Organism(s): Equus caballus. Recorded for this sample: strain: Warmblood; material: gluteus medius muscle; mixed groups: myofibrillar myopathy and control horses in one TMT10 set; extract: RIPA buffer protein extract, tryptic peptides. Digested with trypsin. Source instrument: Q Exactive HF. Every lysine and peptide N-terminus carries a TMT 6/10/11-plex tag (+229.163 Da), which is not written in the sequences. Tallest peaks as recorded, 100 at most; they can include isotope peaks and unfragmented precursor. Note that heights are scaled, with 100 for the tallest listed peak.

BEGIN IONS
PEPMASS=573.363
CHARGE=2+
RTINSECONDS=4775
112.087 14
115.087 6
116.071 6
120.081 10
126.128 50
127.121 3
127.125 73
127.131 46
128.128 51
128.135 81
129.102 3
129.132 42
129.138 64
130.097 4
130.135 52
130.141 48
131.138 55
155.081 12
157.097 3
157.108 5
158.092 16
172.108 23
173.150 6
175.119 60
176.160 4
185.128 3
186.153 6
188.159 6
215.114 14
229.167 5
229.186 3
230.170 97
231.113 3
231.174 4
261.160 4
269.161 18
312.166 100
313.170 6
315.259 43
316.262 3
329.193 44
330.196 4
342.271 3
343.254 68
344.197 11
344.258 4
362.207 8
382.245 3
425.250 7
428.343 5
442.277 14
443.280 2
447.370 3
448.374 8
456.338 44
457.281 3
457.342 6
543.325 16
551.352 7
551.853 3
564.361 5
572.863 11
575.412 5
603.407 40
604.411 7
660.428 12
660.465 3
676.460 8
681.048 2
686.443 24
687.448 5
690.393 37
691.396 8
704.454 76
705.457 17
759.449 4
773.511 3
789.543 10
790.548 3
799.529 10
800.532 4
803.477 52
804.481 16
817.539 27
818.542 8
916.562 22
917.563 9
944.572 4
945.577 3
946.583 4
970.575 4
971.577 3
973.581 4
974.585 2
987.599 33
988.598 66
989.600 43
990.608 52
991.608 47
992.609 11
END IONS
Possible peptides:
* LLFAPSLR: probable, 90%
Intensity explained: 56% | Bonds covered: 4 of 7 | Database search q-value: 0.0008 | Protein match: TLE family member 2, transcriptional corepressor (TLE2, F6Z2K2) | Location: 2-9
Fragment matches: 175.119 (y(1)) | 543.325 (y(5)) | 690.393 (y(6)) | 803.477 (y(7)) | 343.254 (b(1)) | 456.338 (b(2)) | 603.407 (b(3)) | 157.108 (y(1)-18) | 158.092 (y(1)-17) | 315.259 (a(1)) | 428.343 (a(2)) | 575.412 (a(3)) | 564.361 (prec-18^2) | 112.087 (R-17 immonium) | 120.081 (F immonium) | 230.170 (cleaved tag) | 126.128 (reporter) | 127.121 (reporter) | 127.125 (reporter) | 127.131 (reporter) | 128.128 (reporter) | 128.135 (reporter) | 129.132 (reporter) | 129.138 (reporter) | 130.135 (reporter) | 130.141 (reporter) | 131.138 (reporter) | 231.174 (cleaved tag 13C) | 316.262 (a(1) 13C) | 344.258 (b(1) 13C) | 457.342 (b(2) 13C) | 604.411 (b(3) 13C) | 691.396 (y(6) 13C) | 804.481 (y(7) 13C)